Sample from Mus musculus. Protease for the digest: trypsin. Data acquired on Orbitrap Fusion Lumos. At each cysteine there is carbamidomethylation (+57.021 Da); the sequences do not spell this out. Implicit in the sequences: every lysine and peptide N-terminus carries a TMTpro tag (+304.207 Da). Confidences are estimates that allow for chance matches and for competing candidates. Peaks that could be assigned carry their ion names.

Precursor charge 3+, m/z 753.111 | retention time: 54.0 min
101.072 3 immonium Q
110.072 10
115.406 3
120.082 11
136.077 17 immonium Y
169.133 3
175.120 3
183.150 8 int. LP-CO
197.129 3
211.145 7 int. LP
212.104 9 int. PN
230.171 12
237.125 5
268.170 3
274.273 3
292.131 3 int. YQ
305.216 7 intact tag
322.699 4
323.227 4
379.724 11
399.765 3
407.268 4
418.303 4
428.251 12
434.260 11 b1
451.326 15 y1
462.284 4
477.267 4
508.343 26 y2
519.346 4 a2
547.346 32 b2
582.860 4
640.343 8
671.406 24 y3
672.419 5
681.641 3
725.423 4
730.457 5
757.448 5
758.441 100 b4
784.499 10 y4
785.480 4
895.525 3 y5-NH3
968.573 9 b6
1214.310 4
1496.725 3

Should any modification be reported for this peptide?
Negative.

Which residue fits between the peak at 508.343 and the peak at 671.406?
Gap of 163.063 observed, consistent with residue mass 163.063 for tyrosine (Y).

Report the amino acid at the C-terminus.
K, that is, lysine.

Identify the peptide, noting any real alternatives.
* ELPNPLLTYQLYGK, 99%

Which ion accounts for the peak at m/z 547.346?
m/z 547.346: b2, the first 2 residues (EL), charge 1+.